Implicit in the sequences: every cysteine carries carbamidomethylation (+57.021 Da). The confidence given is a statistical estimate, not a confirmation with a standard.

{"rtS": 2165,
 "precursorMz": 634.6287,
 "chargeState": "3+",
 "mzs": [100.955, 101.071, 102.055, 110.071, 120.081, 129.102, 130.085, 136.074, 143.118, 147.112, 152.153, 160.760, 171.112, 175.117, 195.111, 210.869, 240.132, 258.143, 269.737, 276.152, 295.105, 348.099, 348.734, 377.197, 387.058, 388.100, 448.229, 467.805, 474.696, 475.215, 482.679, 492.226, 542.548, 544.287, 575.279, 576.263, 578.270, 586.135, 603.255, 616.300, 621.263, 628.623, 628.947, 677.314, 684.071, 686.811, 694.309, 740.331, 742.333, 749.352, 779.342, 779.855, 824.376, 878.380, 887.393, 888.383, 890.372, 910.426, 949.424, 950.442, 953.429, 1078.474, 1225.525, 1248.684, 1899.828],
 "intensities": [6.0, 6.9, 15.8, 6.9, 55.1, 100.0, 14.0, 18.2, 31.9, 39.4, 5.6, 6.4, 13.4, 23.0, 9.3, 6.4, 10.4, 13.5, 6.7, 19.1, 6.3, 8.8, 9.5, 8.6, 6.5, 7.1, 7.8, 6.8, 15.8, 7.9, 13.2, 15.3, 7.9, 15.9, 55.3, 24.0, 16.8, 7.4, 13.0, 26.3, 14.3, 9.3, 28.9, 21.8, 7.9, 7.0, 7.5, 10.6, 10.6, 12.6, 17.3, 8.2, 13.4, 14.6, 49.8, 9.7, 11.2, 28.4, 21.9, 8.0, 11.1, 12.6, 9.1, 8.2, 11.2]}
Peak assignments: 129.102 y1-H2O, 120.081 imm F, 887.393 y15++, 147.112 y1, 628.947 precursor-NH3+++, 949.424 y8, 677.314 b6, 276.152 y2, 779.342 y13++, 102.055 imm E, 492.226 y4, 878.380 b15++, 621.263 y5, 130.085 y1-NH3, 258.143 y2-H2O, 824.376 b7, 603.255 y5-H2O, 749.352 b13++, 1078.474 y9, 953.429 b8, 742.333 y12-NH3++, 740.331 b13-H2O++, 628.623 precursor-H2O+++, 1225.525 y10, 475.215 y8++, 686.811 y11++, 101.071 imm Q
Assignment: KSEGQFFEAEKESEEK (0.99)
Formula: C82H124N20O32
Monoisotopic mass: 1900.8691 Da
Error: -2.5 ppm
Explained intensity: 54%
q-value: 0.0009
Protein's organism: Marchantia polymorpha
Observed mass: 1900.864 Da
Order not shown by the fragments: S2-E3, G4-Q5, A9-K11

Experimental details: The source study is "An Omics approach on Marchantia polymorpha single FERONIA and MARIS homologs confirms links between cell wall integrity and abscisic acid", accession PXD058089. Source organism: Marchantia polymorpha. Sample details: run type: fraction series; material: thallus with rhizoids; pooled conditions: Tak-1, Tak-2, Mpfer-1, Mpmri-1; extract: strong cation exchange fractionation; fraction: SCX fraction 7. The protease here was trypsin. The spectra come from Q Exactive Plus, and fragmentation was by HCD.